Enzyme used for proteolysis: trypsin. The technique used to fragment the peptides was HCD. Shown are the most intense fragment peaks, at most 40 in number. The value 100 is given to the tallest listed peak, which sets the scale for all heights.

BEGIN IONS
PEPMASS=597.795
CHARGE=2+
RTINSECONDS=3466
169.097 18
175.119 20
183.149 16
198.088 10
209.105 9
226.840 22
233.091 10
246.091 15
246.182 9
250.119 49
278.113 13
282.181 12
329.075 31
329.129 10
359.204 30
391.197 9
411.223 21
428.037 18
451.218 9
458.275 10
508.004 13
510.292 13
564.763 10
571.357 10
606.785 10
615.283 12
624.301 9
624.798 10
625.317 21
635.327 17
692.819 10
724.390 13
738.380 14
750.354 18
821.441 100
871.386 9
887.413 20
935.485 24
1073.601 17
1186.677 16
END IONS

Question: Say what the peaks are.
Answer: 246.18 (y2+), 411.22 (y7++), 510.29 (y4+), 625.32 (y5+), 724.39 (y6+), 821.44 (y7+), 935.49 (y8+)

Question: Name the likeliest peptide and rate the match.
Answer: AGMNPVDYTVK (0.99)